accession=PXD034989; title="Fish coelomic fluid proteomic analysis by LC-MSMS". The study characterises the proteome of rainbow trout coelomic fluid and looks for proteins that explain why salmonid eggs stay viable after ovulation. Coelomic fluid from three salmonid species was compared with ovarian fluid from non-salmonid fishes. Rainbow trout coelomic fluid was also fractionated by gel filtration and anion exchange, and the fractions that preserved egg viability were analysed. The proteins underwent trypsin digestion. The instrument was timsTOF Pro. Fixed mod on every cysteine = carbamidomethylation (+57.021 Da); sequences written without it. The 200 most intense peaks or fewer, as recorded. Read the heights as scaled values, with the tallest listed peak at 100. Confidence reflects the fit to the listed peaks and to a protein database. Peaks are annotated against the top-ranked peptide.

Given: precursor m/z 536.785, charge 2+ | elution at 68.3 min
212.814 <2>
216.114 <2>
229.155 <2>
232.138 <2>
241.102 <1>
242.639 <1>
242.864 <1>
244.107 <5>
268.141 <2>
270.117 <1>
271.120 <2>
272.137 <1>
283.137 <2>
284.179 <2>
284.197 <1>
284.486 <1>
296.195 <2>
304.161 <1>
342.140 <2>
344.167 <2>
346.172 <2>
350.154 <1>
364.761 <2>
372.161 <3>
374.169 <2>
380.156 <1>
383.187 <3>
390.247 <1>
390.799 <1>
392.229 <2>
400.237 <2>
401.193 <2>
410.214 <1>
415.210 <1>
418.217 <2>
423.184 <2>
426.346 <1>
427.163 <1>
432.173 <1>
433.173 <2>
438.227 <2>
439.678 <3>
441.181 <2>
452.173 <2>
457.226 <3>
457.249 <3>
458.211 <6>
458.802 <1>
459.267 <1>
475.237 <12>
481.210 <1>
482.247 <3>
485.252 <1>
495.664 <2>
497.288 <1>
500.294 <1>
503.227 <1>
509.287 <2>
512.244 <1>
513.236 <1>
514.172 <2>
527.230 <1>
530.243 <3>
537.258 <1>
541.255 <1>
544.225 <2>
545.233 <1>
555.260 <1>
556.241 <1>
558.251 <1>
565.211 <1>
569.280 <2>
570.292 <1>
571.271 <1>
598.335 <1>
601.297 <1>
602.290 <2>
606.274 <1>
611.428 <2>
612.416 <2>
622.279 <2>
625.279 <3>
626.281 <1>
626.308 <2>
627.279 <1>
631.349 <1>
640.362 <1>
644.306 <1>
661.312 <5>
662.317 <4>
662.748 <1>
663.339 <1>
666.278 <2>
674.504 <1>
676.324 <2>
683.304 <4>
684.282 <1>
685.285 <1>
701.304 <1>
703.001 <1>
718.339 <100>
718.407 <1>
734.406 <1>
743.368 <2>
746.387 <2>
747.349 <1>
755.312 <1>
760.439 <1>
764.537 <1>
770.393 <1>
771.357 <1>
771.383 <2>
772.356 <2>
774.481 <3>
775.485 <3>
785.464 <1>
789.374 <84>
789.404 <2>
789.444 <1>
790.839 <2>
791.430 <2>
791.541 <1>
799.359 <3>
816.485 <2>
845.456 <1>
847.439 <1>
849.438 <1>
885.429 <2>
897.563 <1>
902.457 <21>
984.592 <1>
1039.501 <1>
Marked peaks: y2 +GR 232.138 | y3 +W 418.217 | y4 +G 475.237 | y5 +W 661.312 | y6 +G 718.339 | y7 +A 789.374 | y8 +I 902.457 | b3 +GII 284.197 | b6 +AGW 598.335 | y3-NH3 401.193 | y4-H2O 457.226 | y4-NH3 458.211 | y6-NH3 701.304 | y7-NH3 772.356 | y8-NH3 885.429 | internal GW-CO 216.114 | internal GW 244.107 | internal AGWG 372.161 | y5 iso1 662.317
Possible sequences:
  GIIAGWGWGR - 99%
Mods: none | Chemical formula: C51H73N15O11 | Calculated monoisotopic mass: 1071.5614 Da | Share of listed intensity explained: 62% | Protein: Haptoglobin (hp, A0A6P6PV37) | Location: 179-188 | Neutral mass: 1071.555 Da | Order not shown by the fragments: G1-I2, G9-R10